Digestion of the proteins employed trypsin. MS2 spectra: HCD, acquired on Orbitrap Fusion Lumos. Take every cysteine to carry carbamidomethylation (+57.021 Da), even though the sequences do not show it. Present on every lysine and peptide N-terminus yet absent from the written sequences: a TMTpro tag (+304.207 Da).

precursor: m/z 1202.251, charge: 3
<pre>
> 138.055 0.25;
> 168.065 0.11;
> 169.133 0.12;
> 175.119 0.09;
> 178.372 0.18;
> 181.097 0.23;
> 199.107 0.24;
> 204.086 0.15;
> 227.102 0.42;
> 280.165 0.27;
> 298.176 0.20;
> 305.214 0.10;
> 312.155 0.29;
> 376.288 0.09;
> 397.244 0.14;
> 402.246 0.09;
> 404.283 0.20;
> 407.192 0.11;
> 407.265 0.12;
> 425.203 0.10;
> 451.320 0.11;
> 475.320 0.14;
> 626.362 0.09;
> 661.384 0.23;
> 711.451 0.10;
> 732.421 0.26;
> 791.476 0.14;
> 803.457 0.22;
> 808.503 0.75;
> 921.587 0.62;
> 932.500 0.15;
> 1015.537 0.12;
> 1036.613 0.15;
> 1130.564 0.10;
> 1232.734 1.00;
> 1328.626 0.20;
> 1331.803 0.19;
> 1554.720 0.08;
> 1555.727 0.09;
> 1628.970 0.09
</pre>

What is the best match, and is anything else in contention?
VAGEAAET[Phospho]DS[Phospho]EPEPEPTVVPVDLPPLVVQR
P(correct): 90%

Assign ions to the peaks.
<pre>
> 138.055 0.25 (none);
> 168.065 0.11 (none);
> 169.133 0.12 (none);
> 175.119 0.09 (y1);
> 178.372 0.18 (none);
> 181.097 0.23 (internal PT-H2O);
> 199.107 0.24 (internal PT);
> 204.086 0.15 (none);
> 227.102 0.42 (internal EP);
> 280.165 0.27 (internal PTV-H2O);
> 298.176 0.20 (internal PTV);
> 305.214 0.10 (whole tag);
> 312.155 0.29 (internal PVD);
> 376.288 0.09 (a1);
> 397.244 0.14 (internal PTVV);
> 402.246 0.09 (y3);
> 404.283 0.20 (b1);
> 407.192 0.11 (none);
> 407.265 0.12 (internal PPLV);
> 425.203 0.10 (internal PEPT);
> 451.320 0.11 (none);
> 475.320 0.14 (b2);
> 626.362 0.09 (none);
> 661.384 0.23 (b4);
> 711.451 0.10 (y6);
> 732.421 0.26 (b5);
> 791.476 0.14 (y7-NH3);
> 803.457 0.22 (b6);
> 808.503 0.75 (y7);
> 921.587 0.62 (y8);
> 932.500 0.15 (b7);
> 1015.537 0.12 (b8-H3PO4);
> 1036.613 0.15 (y9);
> 1130.564 0.10 (b9-H3PO4);
> 1232.734 1.00 (y11);
> 1328.626 0.20 (none);
> 1331.803 0.19 (y12);
> 1554.720 0.08 (none);
> 1555.727 0.09 (none);
> 1628.970 0.09 (y15)
</pre>

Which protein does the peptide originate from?
Biogenesis of lysosome-related organelles complex 1 subunit 3 (Bloc1s3, Q5U5M8), residues 52 to 81.

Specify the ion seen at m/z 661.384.
m/z 661.384: b4, the first 4 residues (VAGE), charge 1+.

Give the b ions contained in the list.
b1, b2, b4, b5, b6 and b7.

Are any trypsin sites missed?
No missed sites.